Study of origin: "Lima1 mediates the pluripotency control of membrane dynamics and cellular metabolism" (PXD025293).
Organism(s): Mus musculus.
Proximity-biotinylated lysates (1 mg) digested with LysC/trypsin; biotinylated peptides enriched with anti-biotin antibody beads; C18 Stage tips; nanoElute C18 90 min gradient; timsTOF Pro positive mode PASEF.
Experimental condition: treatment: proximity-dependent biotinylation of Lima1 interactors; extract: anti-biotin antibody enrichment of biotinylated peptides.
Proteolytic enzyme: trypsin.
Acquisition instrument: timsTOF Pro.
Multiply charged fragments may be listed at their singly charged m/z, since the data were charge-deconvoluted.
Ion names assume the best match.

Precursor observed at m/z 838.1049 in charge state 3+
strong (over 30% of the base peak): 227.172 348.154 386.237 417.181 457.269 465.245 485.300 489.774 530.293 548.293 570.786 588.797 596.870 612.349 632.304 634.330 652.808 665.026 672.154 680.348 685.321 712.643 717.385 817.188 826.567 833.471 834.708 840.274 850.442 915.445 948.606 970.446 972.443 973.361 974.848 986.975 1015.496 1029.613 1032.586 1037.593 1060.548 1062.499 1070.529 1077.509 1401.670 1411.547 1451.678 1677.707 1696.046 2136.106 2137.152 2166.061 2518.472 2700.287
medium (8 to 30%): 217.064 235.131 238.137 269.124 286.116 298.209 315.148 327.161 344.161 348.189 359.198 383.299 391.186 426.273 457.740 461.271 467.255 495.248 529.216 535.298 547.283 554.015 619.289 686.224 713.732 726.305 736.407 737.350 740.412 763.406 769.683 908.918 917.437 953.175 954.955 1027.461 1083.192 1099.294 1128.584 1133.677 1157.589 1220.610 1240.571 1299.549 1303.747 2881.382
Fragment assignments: {"b3": 298.209, "y3": 391.186, "y5": 685.321, "b7": 850.442, "y8": 970.446, "y17^2": 986.975}
Peptide: LAIIEYM(+15.99)PLLAGQLGVEFFDEK
Chance of being right: 90%
Molecular formula: C118H182N24O34S
Precursor error: -1.7 ppm
Intensity explained: 7%
Bonds covered: 6 of 21
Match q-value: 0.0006
Stretches of unproven order: L1-I3, I4-E5, Y6-M7, P8-L14, G15-E17, D20-K22